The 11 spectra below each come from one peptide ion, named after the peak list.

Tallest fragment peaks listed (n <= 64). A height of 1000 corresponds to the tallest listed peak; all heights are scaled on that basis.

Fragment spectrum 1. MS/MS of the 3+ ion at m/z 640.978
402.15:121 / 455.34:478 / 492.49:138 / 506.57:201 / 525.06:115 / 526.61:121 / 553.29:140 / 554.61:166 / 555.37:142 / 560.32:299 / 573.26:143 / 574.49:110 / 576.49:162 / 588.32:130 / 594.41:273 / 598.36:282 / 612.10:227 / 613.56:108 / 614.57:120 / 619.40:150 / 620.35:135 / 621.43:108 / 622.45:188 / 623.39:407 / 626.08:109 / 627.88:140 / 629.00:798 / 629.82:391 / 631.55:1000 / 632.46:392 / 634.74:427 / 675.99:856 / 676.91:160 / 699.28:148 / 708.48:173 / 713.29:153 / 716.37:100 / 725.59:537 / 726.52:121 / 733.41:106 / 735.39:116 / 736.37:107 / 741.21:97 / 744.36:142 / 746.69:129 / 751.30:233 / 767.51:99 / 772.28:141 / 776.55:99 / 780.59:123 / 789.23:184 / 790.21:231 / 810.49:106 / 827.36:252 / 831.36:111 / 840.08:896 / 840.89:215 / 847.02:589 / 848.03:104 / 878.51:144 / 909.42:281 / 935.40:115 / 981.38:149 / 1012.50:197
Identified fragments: y3 at 402.15, y5 at 598.36, y6 at 713.29, y7 at 827.36, y14²⁺ at 840.08, b5 at 588.32, b6 at 751.30, b8 at 981.38
Suggested sequence: EIC(cam)NAYTELNDPVVQR 98%
Formula: C81H129N23O29S
Bond coverage: 8 of 15
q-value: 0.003

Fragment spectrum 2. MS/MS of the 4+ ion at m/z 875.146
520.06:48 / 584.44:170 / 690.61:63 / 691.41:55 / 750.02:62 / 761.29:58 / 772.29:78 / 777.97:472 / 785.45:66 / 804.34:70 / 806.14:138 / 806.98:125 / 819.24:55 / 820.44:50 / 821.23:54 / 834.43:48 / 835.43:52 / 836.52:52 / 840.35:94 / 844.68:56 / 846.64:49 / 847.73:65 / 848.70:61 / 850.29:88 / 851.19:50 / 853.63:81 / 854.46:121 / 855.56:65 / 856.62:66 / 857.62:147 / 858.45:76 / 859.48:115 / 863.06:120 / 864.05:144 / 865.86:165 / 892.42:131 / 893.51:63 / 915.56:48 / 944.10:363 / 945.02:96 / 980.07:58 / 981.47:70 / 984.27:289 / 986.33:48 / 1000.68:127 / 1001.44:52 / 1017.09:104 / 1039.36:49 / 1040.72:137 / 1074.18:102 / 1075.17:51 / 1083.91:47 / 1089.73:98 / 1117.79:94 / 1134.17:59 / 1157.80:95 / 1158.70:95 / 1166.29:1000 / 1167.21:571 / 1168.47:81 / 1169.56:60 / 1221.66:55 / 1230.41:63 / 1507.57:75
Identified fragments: y14²⁺ at 785.45, y15²⁺ at 850.29, y16²⁺ at 915.56, y17²⁺ at 944.10, y18²⁺ at 1000.68, y19²⁺ at 1074.18, y21²⁺ at 1166.29, y21³⁺ at 777.97, y22²⁺ at 1230.41, b6 at 761.29, b7 at 892.42, b8 at 1039.36, b9²⁺ at 584.44, b12²⁺ at 750.02, y7-H2O at 840.35, y20²⁺ or y29³⁺ at 1117.79, b7 isotope at 893.51
Suggested sequence: FRC(cam)PEAMFQPSFLGMESSGIHETSYNSIM(ox)K 98%
Formula: C152H229N39O48S4
Bond coverage: 10 of 29
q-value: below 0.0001

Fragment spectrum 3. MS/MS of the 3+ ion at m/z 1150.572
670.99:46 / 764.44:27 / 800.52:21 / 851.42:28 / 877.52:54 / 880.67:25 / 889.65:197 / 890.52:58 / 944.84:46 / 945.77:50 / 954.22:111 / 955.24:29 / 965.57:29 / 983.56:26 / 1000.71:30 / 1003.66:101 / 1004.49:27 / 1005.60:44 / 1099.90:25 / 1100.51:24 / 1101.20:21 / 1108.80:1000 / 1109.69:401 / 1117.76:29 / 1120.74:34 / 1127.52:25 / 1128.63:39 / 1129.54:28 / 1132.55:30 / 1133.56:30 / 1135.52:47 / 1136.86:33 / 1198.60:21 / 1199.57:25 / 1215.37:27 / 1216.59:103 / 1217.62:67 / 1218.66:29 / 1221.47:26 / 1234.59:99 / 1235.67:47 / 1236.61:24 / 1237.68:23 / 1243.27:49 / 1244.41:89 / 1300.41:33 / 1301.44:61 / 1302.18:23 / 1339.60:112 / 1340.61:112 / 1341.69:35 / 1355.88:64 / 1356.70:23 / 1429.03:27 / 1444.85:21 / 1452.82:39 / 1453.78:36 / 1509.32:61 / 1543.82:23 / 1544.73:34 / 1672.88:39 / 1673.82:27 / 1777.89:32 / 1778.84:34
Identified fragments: y10 at 1127.52, y12 at 1339.60, y13 at 1452.82, y16 at 1777.89, y16²⁺ at 889.65, y17²⁺ at 954.22, y18²⁺ at 1003.66, y20²⁺ at 1108.80, y23²⁺ at 1243.27, y24²⁺ at 1300.41, b7 at 851.42, b8 at 965.57, b10 at 1135.52, b11 at 1234.59, b13 at 1444.85, b14 at 1543.82, b15 at 1672.88, b11-H2O at 1216.59, b11 isotope at 1235.67, y12 isotope at 1340.61, y13 isotope at 1453.78, b15 isotope at 1673.82, y16 isotope at 1778.84
Suggested sequence: YASIC(cam)QQNGLVPIVEPEVLPDGEHDLETAQK 90%
Formula: C150H237N39O52S
Bond coverage: 10 of 30
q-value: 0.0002

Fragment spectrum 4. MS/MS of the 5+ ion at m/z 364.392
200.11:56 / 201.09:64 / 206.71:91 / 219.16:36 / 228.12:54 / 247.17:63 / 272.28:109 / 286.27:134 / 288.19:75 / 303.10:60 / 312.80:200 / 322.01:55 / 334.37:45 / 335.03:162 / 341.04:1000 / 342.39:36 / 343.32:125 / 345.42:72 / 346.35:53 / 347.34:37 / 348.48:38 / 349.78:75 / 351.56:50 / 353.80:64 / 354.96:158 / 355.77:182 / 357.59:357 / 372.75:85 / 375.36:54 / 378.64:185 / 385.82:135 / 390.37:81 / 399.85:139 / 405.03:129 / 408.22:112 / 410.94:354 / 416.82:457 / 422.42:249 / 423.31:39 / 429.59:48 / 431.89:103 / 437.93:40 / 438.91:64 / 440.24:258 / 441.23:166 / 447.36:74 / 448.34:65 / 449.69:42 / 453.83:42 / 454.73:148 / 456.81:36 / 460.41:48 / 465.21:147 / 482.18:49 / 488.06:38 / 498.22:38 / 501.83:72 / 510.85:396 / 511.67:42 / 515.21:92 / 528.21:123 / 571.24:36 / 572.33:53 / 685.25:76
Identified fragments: y8²⁺ at 431.89, y9²⁺ at 482.18, y10²⁺ at 510.85, y11³⁺ at 378.64, y12³⁺ at 416.82, b4 at 440.24, b5 at 571.24, b5²⁺ at 286.27, b6 at 685.25, b6²⁺ at 343.32, b7²⁺ at 399.85, y3 or b3 at 341.04
Suggested sequence: DKPVMNIGTIGHVDHGK 99%
Formula: C78H128N24O24S
Bond coverage: 6 of 16
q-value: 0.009

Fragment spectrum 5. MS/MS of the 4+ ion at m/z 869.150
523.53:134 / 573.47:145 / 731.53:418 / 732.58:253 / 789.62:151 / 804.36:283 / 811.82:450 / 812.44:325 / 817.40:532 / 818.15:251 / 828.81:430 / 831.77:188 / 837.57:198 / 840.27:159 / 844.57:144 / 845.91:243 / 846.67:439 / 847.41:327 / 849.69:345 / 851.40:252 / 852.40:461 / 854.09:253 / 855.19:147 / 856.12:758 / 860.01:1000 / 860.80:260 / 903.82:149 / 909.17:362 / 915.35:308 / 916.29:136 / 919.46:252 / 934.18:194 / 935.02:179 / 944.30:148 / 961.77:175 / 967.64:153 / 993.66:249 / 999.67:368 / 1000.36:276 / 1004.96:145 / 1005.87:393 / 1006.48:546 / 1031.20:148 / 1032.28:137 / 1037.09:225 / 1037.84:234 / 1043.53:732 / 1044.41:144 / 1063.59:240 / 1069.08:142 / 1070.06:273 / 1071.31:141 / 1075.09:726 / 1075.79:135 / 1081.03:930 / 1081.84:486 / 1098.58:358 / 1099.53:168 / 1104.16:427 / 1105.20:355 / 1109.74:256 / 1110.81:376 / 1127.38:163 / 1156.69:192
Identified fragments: y5 at 573.47, y7 at 731.53, y9 at 919.46, y10 at 1006.48, y11 at 1063.59, b18²⁺ at 1070.06, b19²⁺ at 1098.58, b26³⁺ at 915.35, b31³⁺ at 1081.03, y7 isotope at 732.58
Suggested sequence: KESESC(cam)DC(cam)LQGFQMTHSLGGGTGSGMGTLLISK 90%
Formula: C142H233N41O52S4
Bond coverage: 8 of 32
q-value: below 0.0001
Taxon: Magallana gigas

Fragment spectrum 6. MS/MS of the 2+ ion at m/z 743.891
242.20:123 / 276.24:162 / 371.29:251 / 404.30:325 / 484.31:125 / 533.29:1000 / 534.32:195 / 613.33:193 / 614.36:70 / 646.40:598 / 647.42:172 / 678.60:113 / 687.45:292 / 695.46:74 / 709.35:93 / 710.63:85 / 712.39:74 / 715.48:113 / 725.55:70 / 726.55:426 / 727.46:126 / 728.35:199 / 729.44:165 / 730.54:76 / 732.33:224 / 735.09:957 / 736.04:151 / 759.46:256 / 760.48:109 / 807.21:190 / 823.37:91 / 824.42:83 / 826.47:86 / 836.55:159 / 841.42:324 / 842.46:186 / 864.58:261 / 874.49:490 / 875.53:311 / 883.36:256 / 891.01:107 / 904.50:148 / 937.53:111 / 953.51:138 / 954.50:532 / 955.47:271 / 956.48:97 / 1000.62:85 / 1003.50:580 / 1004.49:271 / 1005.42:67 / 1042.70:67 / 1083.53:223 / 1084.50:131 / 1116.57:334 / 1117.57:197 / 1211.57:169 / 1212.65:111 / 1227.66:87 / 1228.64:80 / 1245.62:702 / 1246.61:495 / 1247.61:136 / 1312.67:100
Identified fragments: y2 at 276.24, y3 at 404.30, y4 at 533.29, y5 at 646.40, y6 at 759.46, y7 at 874.49, y8 at 1003.50, y9 at 1116.57, y10 at 1245.62, y11²⁺ at 687.45, b2 at 242.20, b3 at 371.29, b4 at 484.31, b5 at 613.33, b6 at 728.35, b7 at 841.42, b8 at 954.50, b9 at 1083.53, b10 at 1211.57, b11 at 1312.67, y10-H2O at 1227.66, b7-H2O at 823.37, b8-NH3 at 937.53, prec-H2O²⁺ at 735.09, y4 isotope at 534.32, y5 isotope at 647.42, y6 isotope at 760.48, b7 isotope at 842.46, y7 isotope at 875.53, b8 isotope at 955.47, y8 isotope at 1004.49, b9 isotope at 1084.50, y9 isotope at 1117.57, b10 isotope at 1212.65, y10 isotope at 1246.61
Suggested sequence: IQELEDLLEQTR 99%
Formula: C63H107N17O24
Bond coverage: 11 of 11
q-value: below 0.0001
Taxon: Magallana gigas

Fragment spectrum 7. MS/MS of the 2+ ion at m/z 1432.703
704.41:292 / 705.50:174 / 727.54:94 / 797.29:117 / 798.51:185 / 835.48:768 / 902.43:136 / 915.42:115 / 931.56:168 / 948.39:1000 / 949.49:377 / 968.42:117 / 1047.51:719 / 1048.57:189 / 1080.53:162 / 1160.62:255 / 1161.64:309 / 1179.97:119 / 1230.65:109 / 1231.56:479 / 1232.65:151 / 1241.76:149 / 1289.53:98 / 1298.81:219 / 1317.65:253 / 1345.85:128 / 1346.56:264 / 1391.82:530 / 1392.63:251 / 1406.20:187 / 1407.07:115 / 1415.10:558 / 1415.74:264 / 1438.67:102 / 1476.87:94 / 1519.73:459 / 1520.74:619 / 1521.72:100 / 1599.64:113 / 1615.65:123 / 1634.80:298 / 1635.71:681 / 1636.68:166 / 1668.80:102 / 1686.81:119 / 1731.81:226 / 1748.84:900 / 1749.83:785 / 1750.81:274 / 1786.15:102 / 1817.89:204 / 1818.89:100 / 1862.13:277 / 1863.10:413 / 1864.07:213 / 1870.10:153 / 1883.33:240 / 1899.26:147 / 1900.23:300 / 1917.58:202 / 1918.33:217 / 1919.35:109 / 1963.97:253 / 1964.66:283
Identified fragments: y7 at 704.41, y8 at 835.48, y9 at 948.39, y10 at 1047.51, y11 at 1160.62, y12 at 1231.56, y13 at 1391.82, y15 at 1519.73, y16 at 1634.80, y17 at 1748.84, y18 at 1862.13, b10 at 902.43, b13 at 1230.65, b19 at 1817.89, y17-NH3 at 1731.81, b9-H2O at 797.29, b9-NH3 at 798.51, b17-H2O at 1615.65, b18-H2O at 1686.81, y18²⁺ or y9-NH3 at 931.56, y7 isotope at 705.50, y9 isotope at 949.49, y10 isotope at 1048.57, y12 isotope at 1232.65, y13 isotope at 1392.63, y17 isotope at 1749.83, b19 isotope at 1818.89
Suggested sequence: EGTVTAANASTLNDGAC(cam)ALVLMTATAANR 90%
Formula: C116H198N36O44S2
Bond coverage: 12 of 28
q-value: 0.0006

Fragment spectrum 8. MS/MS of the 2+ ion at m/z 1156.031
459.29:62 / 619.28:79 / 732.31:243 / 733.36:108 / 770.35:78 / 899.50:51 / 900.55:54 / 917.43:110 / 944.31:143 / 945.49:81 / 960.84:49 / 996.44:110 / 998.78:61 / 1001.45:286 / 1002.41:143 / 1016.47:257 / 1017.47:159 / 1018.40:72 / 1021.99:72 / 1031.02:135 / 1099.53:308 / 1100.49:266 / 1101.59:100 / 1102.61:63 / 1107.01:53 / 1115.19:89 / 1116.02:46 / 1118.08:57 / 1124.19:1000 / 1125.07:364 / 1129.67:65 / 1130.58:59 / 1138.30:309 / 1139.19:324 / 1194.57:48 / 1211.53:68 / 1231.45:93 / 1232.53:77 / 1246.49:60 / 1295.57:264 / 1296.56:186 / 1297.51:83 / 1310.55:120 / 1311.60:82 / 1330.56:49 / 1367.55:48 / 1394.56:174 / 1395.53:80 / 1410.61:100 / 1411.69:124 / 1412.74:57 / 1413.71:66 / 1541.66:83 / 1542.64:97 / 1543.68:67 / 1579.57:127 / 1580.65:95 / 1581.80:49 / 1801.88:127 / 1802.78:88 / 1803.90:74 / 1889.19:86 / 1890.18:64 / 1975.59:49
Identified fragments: y5 at 459.29, y6 at 619.28, y7 at 732.31, y9 at 944.31, y10 at 1001.45, y12 at 1295.57, y13 at 1394.56, y14 at 1541.66, y16 at 1801.88, y19²⁺ at 1031.02, y20²⁺ at 1099.53, b7 at 770.35, b8 at 917.43, b9 at 1016.47, b11 at 1310.55, b12 at 1367.55, b14 at 1579.57, y19-H2O²⁺ at 1021.99, b8-H2O at 899.50, y7 isotope at 733.36, y9 isotope at 945.49, y10 isotope at 1002.41, b9 isotope at 1017.47, y12 isotope at 1296.56, b11 isotope at 1311.60, y13 isotope at 1395.53, y14 isotope at 1542.64, b14 isotope at 1580.65, y16 isotope at 1802.78
Suggested sequence: LHGDSPYFVM(ox)FGPDIC(cam)GPGTK 99%
Formula: C104H151N25O31S2
Bond coverage: 11 of 20
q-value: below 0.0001

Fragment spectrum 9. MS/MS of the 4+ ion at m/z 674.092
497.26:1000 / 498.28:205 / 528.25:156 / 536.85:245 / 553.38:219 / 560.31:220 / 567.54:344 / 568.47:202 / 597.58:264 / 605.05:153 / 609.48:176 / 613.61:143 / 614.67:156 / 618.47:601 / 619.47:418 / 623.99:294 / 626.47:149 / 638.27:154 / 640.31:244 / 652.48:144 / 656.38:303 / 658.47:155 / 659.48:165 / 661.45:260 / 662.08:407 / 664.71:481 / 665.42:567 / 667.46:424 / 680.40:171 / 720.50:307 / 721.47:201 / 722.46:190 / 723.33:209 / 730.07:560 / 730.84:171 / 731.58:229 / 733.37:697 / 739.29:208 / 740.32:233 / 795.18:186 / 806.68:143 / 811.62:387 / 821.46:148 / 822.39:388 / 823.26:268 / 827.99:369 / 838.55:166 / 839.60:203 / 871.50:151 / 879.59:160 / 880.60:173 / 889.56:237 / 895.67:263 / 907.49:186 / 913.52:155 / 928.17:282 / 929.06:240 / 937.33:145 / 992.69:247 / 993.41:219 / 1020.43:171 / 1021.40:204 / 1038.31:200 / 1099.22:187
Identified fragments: y5 at 497.26, y6 at 626.47, y7 at 740.32, y11²⁺ at 618.47, y23³⁺ at 827.99, b12²⁺ at 623.99, b13²⁺ at 680.40, b14²⁺ at 730.07, b15²⁺ at 811.62, b20²⁺ at 1099.22, y5 isotope at 498.28
Suggested sequence: VISLTDDTSKVSLVYGQM(ox)NEPPGAR 90%
Formula: C115H189N31O41S
Bond coverage: 8 of 24
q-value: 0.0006

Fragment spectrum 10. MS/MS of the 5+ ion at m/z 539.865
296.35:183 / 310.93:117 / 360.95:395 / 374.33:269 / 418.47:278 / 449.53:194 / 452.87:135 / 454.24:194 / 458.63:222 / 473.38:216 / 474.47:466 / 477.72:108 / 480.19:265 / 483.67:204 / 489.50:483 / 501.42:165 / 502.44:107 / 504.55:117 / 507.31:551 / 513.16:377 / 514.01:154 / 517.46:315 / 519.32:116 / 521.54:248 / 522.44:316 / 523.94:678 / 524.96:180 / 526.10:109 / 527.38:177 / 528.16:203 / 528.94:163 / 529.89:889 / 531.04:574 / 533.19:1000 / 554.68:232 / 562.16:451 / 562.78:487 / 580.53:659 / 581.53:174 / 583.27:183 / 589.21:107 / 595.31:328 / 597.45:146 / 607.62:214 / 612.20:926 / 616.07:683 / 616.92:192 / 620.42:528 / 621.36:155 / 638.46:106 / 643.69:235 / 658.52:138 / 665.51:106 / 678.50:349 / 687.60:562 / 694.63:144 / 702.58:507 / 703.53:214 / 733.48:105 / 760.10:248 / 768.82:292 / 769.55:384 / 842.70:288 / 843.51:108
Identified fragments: y10²⁺ at 580.53, b13²⁺ at 733.48, b13³⁺ at 489.50, b14²⁺ at 768.82, b14³⁺ at 513.16, b20³⁺ at 702.58
Suggested sequence: NHDDGTQDKPYGHALVAGIDRYPR 90%
Formula: C116H175N37O38
Bond coverage: 3 of 23
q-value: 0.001

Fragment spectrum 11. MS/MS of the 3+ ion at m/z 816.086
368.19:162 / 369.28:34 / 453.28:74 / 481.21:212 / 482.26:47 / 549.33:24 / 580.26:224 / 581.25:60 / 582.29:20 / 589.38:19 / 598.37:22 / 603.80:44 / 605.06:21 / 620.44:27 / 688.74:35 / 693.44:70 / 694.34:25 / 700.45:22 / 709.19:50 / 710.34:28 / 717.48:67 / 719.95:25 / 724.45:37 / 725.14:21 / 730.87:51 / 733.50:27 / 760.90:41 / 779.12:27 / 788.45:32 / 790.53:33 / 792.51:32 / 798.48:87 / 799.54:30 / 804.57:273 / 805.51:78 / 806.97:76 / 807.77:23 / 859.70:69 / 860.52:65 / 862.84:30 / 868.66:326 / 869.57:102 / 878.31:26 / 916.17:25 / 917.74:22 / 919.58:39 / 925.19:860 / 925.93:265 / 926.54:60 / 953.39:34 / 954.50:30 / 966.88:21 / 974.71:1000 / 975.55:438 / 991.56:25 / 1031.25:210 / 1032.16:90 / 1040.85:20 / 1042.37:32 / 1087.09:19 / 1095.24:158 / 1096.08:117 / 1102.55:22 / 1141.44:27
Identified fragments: y5 at 620.44, y6 at 733.50, y8 at 991.56, y13²⁺ at 717.48, y14²⁺ at 760.90, y15²⁺ at 804.57, y16²⁺ at 868.66, y17²⁺ at 925.19, y18²⁺ at 974.71, y19²⁺ at 1031.25, y20²⁺ at 1095.24, b5 at 598.37, b8 at 926.54, b3-H2O at 368.19, b4-H2O at 481.21, b5-H2O at 580.26, b6-H2O at 693.44, b3-H2O isotope at 369.28
Suggested sequence: EQQIVIQSSGGLSKEEIENMVK 99%
Formula: C103H176N28O38S
Bond coverage: 11 of 21
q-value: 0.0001

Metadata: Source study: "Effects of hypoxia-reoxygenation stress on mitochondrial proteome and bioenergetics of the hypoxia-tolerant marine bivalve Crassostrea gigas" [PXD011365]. The sample material stems from Magallana gigas. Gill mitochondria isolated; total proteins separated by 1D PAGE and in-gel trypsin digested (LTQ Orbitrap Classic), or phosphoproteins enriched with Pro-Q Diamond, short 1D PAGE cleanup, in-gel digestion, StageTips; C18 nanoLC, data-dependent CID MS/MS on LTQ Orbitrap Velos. Cleaved with trypsin. Fragment m/z values are accurate only to about 0.5.